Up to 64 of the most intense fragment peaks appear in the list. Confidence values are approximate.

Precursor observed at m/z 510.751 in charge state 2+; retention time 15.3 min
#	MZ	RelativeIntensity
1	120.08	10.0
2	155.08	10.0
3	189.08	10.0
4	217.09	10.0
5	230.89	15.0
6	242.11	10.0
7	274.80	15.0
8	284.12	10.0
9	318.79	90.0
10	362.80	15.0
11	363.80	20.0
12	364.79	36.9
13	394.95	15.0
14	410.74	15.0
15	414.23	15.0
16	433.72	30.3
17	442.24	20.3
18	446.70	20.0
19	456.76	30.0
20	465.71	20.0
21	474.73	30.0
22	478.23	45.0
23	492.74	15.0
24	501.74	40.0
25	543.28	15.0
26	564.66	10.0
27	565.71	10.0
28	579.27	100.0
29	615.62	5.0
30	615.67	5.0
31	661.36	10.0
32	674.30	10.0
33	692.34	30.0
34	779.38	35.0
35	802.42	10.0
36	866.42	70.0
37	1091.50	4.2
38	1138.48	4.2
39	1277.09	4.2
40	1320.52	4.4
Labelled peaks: y4 = 478.23, y5 = 579.27, y6 = 692.34, y7 = 779.38, y8 = 866.42, b2 = 155.08, b5 = 442.24, b6 = 543.28, a5 = 414.23, p-H2O^2+ = 501.74
Top hit: GPSSLTSSER - very strong
Modifications: none
Formula: C40H69N13O18
Share of listed intensity explained: 43%
Backbone bonds with an ion: 5 of 9
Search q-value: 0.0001
Protein's organism: Actinidia chinensis
Measured neutral mass: 1019.487 Da

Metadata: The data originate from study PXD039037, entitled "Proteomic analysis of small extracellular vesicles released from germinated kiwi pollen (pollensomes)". The sample originates from Actinidia chinensis. Extracellular vesicles (pollensomes) were isolated from the medium of kiwi pollen germinated in vitro and profiled by proteomics. The aim was to characterise the vesicle proteome and its markers such as ALIX homolog. Sample details: material: extracellular vesicles from pollen; treatment: germinated pollen; medium: germination medium (10% sucrose, boric acid, calcium nitrate). The sample was digested using trypsin. These spectra were measured on TripleTOF 6600.